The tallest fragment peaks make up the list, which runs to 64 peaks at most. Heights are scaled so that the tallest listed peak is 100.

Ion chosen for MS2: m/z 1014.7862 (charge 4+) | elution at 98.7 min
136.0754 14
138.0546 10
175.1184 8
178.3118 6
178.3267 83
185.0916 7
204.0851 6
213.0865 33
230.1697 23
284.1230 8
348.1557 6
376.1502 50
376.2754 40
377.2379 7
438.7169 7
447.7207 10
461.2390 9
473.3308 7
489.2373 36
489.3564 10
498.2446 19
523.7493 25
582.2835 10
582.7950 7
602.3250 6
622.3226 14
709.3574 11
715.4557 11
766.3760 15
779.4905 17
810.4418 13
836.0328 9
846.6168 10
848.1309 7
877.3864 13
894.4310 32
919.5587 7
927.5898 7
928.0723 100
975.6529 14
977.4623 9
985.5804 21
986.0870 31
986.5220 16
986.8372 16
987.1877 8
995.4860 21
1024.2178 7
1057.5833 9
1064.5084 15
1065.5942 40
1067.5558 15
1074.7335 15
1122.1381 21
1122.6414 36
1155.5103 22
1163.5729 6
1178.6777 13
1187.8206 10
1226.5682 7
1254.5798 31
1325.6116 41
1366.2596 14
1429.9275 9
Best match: (+229.16)-FMNSGQTC(+57.02)VAPDYILC(+57.02)DPSIQNQIVEK(+229.16)LK(+229.16)
Est. probability: 99%
Competing matches: none
PTMs: a TMT 6/10/11-plex tag on the N-terminus, carbamidomethylation on C8, carbamidomethylation on C16, a TMT 6/10/11-plex tag on K27 and a TMT 6/10/11-plex tag on K29; Theoretical neutral mass: 4055.1139 Da; Precursor error: +0.5 ppm; Bonds covered: 23 of 28; Precursor neutral mass: 4055.116 Da; Order taken from the database: M2-N3, P11-Y13, P18-S19, N22-Q23
Peak labels: 136.0754: Y immonium, 185.0916: int PS, 213.0865: int PD, 230.1697: cleaved tag, 284.1230: int APD, 376.1502: int PDY, 376.2754: y1, 377.2379: b1, 489.2373: int PDYI, 489.3564: y2, 622.3226: b3, 709.3574: b4, 715.4557: y8++, 766.3760: b5, 779.4905: y9++, 836.0328: y10++, 846.6168: y3, 894.4310: b6, 919.5587: y12-NH3++, 928.0723: y12++, 975.6529: y4, 977.4623: b7-H2O, 985.5804: y13++, 986.0870: y13++ isotope, 995.4860: b7, 1065.5942: y14++, 1074.7335: y5, 1122.1381: y15++, 1122.6414: y15++ isotope, 1155.5103: b8, 1178.6777: y16++, 1187.8206: y6, 1254.5798: b9, 1325.6116: b10, 1366.2596: y19++, 1429.9275: y8

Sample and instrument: This one is from Homo sapiens. Sample conditions: material: cultured cells. Protease used: trypsin. Which instrument and fragmentation? Orbitrap Fusion Lumos and HCD.